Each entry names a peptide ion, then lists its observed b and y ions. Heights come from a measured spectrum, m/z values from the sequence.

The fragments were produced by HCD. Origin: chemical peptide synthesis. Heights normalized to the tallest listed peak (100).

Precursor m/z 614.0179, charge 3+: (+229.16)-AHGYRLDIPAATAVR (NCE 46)
• 175.119[100] "y1"
• 219.637[15] "b2²⁺"
• 248.147[9] "b3²⁺"
• 274.187[7] "y2"
• 301.207[38] "b1"
• 329.679[4] "b4²⁺"
• 343.203[5] "y7²⁺"
• 345.224[7] "y3"
• 407.730[17] "b5²⁺"
• 438.266[30] "b2"
• 446.272[7] "y4"
• 464.272[3] "b6²⁺"
• 495.288[36] "b3"
• 517.309[14] "y5"
• 521.785[99] "b7²⁺"
• 578.327[22] "b8²⁺"
• 588.346[17] "y6"
• 626.854[11] "b9²⁺"
• 658.351[10] "b4"
• 662.372[23] "b10²⁺"
• 685.399[52] "y7"
• 697.891[8] "b11²⁺"
• 798.483[36] "y8"
• 814.452[7] "b5"
• 913.510[7] "y9"
• 1042.563[5] "b7"

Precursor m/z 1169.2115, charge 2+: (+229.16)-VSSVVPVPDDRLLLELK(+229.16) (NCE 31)
• 329.239[12] "b1"
• 376.276[38] "y1"
• 489.360[12] "y2"
• 602.371[50] "b4"
• 701.440[100] "b5"
• 818.995[12] "y12²⁺"
• 897.561[25] "b7"
• 981.577[12] "b16²⁺"
• 1109.640[38] "b9"
• 1113.756[38] "y7"
• 1224.667[25] "b10"
• 1228.783[50] "y8"
• 1440.862[12] "y10"
• 1636.984[50] "y12"

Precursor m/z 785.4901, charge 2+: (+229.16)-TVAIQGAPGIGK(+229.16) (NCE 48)
• 331.218[98] "b1"
• 376.276[17] "y1"
• 430.286[87] "b2"
• 433.297[38] "y2"
• 501.323[100] "b3"
• 546.381[7] "y3"
• 603.403[8] "y4"
• 614.407[20] "b4"
• 700.456[34] "y5"
• 742.466[11] "b5"
• 771.493[3] "y6"
• 799.488[11] "b6"
• 828.514[3] "y7"
• 870.525[3] "b7"

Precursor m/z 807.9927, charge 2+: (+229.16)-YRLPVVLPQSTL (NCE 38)
• 132.102[7] "y1"
• 233.150[23] "y2"
• 320.182[4] "y3"
• 393.234[6] "b1"
• 448.240[5] "y4"
• 479.308[74] "b6²⁺"
• 535.850[100] "b7²⁺"
• 545.293[56] "y5"
• 549.335[14] "b2"
• 584.376[34] "b8²⁺"
• 648.406[48] "b9²⁺"
• 658.377[6] "y6"
• 662.419[6] "b3"
• 691.922[18] "b10²⁺"
• 742.445[6] "b11²⁺"
• 858.540[13] "b5"
• 957.608[36] "b6"
• 1070.692[58] "b7"
• 1222.752[1] "y11"
• 1295.804[5] "b9"
• 1382.836[1] "b10"

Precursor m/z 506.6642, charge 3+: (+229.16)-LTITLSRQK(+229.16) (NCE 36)
• 252.671[3] "y2²⁺"
• 330.721[7] "y3²⁺"
• 343.254[36] "b1"
• 374.237[7] "y4²⁺"
• 376.276[69] "y1"
• 430.779[7] "y5²⁺"
• 444.302[45] "b2"
• 481.303[14] "y6²⁺"
• 504.334[83] "y2"
• 507.829[41] "b7²⁺"
• 537.845[17] "y7²⁺"
• 557.386[57] "b3"
• 571.858[14] "b8²⁺"
• 588.369[84] "y8²⁺"
• 658.434[100] "b4"
• 660.435[14] "y3"
• 747.467[5] "y4"
• 771.518[31] "b5"
• 858.550[16] "b6"
• 860.552[7] "y5"
• 961.599[12] "y6"
• 1014.651[3] "b7"
• 1074.683[5] "y7"
• 1175.731[7] "y8"

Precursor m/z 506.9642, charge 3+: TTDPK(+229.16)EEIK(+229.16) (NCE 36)
• 203.103[9] "b2"
• 318.130[3] "b3"
• 376.276[44] "y1"
• 489.360[35] "y2"
• 552.855[14] "y5²⁺"
• 601.381[100] "y6²⁺"
• 618.402[14] "y3"
• 658.895[22] "y7²⁺"
• 709.419[3] "y8²⁺"
• 747.445[10] "y4"

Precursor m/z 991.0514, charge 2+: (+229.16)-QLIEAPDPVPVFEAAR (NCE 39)
• 175.119[17] "y1"
• 246.156[3] "y2"
• 317.193[17] "y3"
• 358.229[80] "b1"
• 446.236[4] "y4"
• 471.313[65] "b2"
• 584.397[33] "b3"
• 593.304[3] "y5"
• 713.440[46] "b4"
• 784.477[26] "b5"
• 789.425[11] "y7"
• 985.547[100] "y9"
• 996.556[18] "b7"
• 1100.573[1] "y10"
• 1192.677[4] "b9"
• 1197.626[9] "y11"
• 1268.663[6] "y12"
• 1397.706[3] "y13"
• 1510.790[2] "y14"
• 1623.874[1] "y15"

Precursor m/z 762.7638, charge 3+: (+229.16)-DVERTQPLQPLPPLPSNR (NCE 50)
• 175.119[73] "y1"
• 237.127[6] "y4²⁺"
• 289.162[13] "y2"
• 345.197[100] "b1"
• 365.208[21] "b4²⁺"
• 376.194[8] "y3"
• 390.722[5] "y7²⁺"
• 415.732[13] "b5²⁺"
• 444.266[55] "b2"
• 473.247[83] "y4"
• 479.761[55] "b6²⁺"
• 528.288[36] "b7²⁺"
• 573.308[77] "b3"
• 584.830[40] "b8²⁺"
• 586.331[24] "y5"
• 648.859[60] "b9²⁺"
• 683.383[56] "y6"
• 697.385[10] "b10²⁺"
• 729.409[8] "b4"
• 753.927[5] "b11²⁺"
• 780.436[62] "y7"
• 802.454[6] "b12²⁺"
• 830.457[22] "b5"
• 893.520[3] "y8"
• 958.516[9] "b6"
• 990.573[23] "y9"
• 1168.652[10] "b8"
• 1296.711[6] "b9"
• 1328.769[3] "y12"

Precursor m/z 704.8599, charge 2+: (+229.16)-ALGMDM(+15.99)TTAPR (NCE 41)
• 175.119[28] "y1"
• 272.172[39] "y2"
• 301.207[87] "b1"
• 343.209[31] "y3"
• 414.291[38] "b2"
• 444.257[60] "y4"
• 471.313[43] "b3"
• 545.304[21] "y5"
• 602.353[36] "b4"
• 692.340[3] "y6"
• 717.380[100] "b5"
• 864.416[4] "b6"
• 965.463[1] "b7"